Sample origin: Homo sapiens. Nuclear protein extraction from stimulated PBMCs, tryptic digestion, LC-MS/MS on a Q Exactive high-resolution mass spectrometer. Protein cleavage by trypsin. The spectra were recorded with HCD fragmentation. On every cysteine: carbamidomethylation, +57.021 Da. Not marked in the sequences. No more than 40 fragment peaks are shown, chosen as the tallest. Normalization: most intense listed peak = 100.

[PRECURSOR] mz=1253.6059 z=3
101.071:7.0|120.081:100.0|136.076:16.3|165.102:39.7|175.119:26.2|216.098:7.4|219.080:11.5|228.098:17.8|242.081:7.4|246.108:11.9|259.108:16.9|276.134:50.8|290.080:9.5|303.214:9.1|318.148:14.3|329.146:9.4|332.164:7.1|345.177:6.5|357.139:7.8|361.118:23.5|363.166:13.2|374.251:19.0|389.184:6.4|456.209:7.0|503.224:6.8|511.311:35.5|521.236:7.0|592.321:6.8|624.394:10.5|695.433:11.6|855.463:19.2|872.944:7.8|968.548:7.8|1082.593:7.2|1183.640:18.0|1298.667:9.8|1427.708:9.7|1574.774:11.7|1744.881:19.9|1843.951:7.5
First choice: FQSSAVM[+15.9949]ALQEACEAYLVGLFEDTNLCAIHAKR
Confidence: 99%
Modifications: oxidation on M7; Mass error: +1.5 ppm; Cleavages seen: 18 of 32; Protein match: Histone H3.1 (H3C1, P68431); Residues the ladder does not order: F1-Q2, S4-A5, V6-L17, G19-L20
Peak assignments: 101.071: immonium Q, 120.081: immonium F, 136.076: immonium Y, 175.119: y1, 216.098: int. QS, 219.080: int. M[+15.9949]A, 228.098: int. SSA-H2O, 246.108: int. SSA, 259.108: b2-NH3, 276.134: b2, 290.080: int. CE, 303.214: y2, 318.148: int. AVM[+15.9949], 329.146: int. QEA, 332.164: int. M[+15.9949]AL, 345.177: int. SSAV, 361.118: int. EAC, 363.166: b3, 374.251: y3, 389.184: int. AVM[+15.9949]A, 503.224: b5-H2O, 511.311: y4, 521.236: b5, 592.321: y10++, 624.394: y5, 695.433: y6, 855.463: y7, 872.944: y15++, 968.548: y8, 1082.593: y9, 1183.640: y10, 1298.667: y11, 1427.708: y12, 1574.774: y13, 1744.881: y15, 1843.951: y16